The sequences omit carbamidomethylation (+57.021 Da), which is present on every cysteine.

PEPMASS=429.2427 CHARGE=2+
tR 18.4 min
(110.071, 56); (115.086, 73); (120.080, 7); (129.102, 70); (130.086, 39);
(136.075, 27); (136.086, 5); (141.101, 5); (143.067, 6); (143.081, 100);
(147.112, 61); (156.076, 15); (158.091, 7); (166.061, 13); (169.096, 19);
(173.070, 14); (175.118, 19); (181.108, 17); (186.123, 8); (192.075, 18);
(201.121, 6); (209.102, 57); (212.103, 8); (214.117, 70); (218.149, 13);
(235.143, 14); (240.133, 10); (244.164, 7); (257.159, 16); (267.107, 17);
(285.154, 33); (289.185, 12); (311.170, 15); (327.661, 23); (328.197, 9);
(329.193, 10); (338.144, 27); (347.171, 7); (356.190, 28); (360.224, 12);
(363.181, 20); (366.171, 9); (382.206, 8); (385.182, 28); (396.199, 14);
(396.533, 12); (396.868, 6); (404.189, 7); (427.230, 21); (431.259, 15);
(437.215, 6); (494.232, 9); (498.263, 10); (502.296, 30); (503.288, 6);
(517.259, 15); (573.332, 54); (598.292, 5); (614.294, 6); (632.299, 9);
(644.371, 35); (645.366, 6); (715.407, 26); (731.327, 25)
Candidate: AAAAAAAAAAK, 0.99
Modified residues: none | Elemental formula: C36H64N12O12 | Monoisotopic mass: 856.4767 Da | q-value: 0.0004 | Stretches of unproven order: none
What each peak is: 115.086 is a2+, 129.102 is y1-H2O+, 130.086 is y1-NH3+, 143.081 is b2+, 147.112 is y1+, 186.123 is a3+, 201.121 is y2-NH3+, 214.117 is b3+, 218.149 is y2+, 257.159 is a4+, 285.154 is b4+, 289.185 is y3+, 328.197 is a5+, 356.190 is b5+, 360.224 is y4+, 427.230 is b6+, 431.259 is y5+, 498.263 is b7+, 502.296 is y6+, 573.332 is y7+, 644.371 is y8+, 715.407 is y9+

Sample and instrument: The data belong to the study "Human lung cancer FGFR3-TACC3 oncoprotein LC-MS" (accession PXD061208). Origin (species): Homo sapiens. The sample: strain: A549; material: cell lysate immunoprecipitate; extract: anti-FLAG immunoprecipitation. Enzyme used for proteolysis: trypsin. Instrument and fragmentation method: Orbitrap Exploris 480, HCD.